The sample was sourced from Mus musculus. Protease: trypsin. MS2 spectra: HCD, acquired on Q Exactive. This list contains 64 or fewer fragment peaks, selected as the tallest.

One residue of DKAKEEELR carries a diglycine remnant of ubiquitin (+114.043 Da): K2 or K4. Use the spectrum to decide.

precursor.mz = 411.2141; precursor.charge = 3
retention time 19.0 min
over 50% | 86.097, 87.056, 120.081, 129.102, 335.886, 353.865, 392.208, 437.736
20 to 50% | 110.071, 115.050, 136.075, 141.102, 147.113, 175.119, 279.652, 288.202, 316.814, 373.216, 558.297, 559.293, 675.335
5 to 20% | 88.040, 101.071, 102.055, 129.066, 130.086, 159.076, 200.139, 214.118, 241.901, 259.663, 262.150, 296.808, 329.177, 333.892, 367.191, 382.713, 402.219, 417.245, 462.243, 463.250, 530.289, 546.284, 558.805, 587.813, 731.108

Placement on K2 fits y6^2 at 402.219 and y7^2 at 437.736; placement on K4 does not. Site assignment: K2 (DK[+114.0429]AKEEELR).

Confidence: 0.95
Peak labels: 175.119: y1, 288.202: y2, 417.245: y3, 546.284: y4, 675.335: y5, 402.219: y6^2, 437.736: y7^2, 558.805: y8^2, 88.040: a1, 86.097: L/I immonium, 102.055: E immonium